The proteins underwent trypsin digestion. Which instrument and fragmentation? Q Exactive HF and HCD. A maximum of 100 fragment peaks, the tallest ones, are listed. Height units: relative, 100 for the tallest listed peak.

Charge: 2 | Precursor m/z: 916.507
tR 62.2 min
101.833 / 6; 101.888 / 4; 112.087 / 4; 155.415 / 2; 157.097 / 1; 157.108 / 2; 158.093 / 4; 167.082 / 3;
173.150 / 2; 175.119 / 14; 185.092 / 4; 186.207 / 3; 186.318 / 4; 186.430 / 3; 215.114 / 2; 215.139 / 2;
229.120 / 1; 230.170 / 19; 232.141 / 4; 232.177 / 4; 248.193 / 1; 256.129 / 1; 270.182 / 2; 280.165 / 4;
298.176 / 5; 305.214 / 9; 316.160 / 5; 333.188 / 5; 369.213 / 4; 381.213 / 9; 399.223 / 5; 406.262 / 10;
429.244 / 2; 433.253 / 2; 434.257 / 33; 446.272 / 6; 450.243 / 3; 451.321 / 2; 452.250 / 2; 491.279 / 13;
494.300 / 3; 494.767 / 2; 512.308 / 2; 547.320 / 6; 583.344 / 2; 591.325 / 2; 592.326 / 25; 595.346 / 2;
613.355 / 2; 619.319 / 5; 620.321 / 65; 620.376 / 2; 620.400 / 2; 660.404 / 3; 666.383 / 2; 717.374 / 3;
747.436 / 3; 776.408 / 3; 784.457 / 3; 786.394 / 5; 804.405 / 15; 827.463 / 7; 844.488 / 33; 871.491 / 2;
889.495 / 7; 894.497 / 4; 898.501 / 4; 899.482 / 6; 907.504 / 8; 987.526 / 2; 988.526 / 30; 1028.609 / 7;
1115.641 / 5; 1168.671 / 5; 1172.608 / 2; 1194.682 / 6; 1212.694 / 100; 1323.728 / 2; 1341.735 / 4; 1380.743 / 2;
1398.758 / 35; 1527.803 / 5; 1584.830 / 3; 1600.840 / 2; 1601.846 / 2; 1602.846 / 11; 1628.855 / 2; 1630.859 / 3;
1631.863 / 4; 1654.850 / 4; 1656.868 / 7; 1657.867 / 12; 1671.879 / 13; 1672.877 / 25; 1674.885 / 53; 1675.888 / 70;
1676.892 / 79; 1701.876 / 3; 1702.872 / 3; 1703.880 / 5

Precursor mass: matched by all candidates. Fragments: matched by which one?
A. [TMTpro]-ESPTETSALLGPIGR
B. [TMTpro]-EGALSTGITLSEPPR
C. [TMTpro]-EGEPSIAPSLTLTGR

Answer: C
Matched b and y ion counts: 5 for A, 6 for B and 20 for C.

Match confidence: 0.99
Peak labels: {"y12": 1212.694, "b3": 620.321, "y14": 1398.758, "y8": 844.488, "b1": 434.257, "b7": 988.526, "a3": 592.326, "b5": 804.405, "y1": 175.119, "b2": 491.279, "a1": 406.262, "cleaved tag": 305.214, "prec-H2O^2": 907.504, "y10": 1028.609, "y8-NH3": 827.463, "y5": 547.320, "b6-H2O": 899.482, "y4": 446.272, "y12-H2O": 1194.682, "y3": 333.188, "b5-H2O": 786.394, "y11": 1115.641, "y3-NH3": 316.160, "internal-PSLT": 399.223, "internal-PSI": 298.176, "y2": 232.141, "internal-PS": 185.092, "y9-NH3": 898.501, "internal-PSIA": 369.213, "internal-PSI-H2O": 280.165, "y1-NH3": 158.093, "y13": 1341.735, "imm R-NH3": 112.087, "y6": 660.404, "b4": 717.374, "internal-PS-H2O": 167.082, "y7": 747.436, "a5": 776.408, "internal-PSLTL": 512.308, "internal-LT": 215.139, "y13-H2O": 1323.728, "b9": 1172.608, "internal-PSLTLT": 613.355, "y14-H2O": 1380.743, "y1-H2O": 157.108, "y2-NH3": 215.114, "y4-NH3": 429.244, "internal-PS-CO": 157.097, "internal-APS": 256.129}